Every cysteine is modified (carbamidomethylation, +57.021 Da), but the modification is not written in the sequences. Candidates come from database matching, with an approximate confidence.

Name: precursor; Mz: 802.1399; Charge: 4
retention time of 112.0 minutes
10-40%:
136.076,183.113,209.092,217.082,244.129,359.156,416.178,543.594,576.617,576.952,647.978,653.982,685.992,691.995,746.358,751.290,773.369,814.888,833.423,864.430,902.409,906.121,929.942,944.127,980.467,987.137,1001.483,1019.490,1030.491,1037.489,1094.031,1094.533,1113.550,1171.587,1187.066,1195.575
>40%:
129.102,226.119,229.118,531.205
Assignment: DKDGN[+0.9840]GYISAAELRHVMTNLGEKLTDEEV - 98%
PTMs: deamidation on N5; Formula: C135H217N37O51S; Calculated monoisotopic mass: 3204.5245 Da; Error: +1.9 ppm; Share of listed intensity explained: 72%; Backbone bonds with an ion: 16 of 28; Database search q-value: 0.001; Observed mass: 3204.530 Da; Residues the ladder does not order: D1-K2, G6-Y7, S9-R14, G21-E22, K23-D26, E28-V29
Fragment annotation:
* 229.118 = y2-18
* 226.119 = b2-18
* 531.205 = b5
* 814.888 = b15^2
* 1019.490 = y9
* 751.290 = b7
* 244.129 = b2
* 359.156 = b3
* 691.995 = b19^3
* 1037.489 = b19^2
* 864.430 = b16^2
* 1187.066 = b22^2
* 1094.533 = b20^2+i
* 929.942 = b17^2
* 576.952 = b16^3+i
* 136.076 = immonium Y
* 543.594 = b15^3
* 944.127 = b26^3
* 1171.587 = y21^2
* 987.137 = b27^3
* 576.617 = b16^3
* 217.082 = int(TD)
* 1094.031 = b20^2
* 980.467 = b18^2
* 653.982 = b18^3
* 746.358 = b14^2
* 1001.483 = y9-18
* 416.178 = b4
* 833.423 = y7

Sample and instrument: Enzymatic digestion was performed using Asp-N. Instrument: Orbitrap Exploris 480, HCD.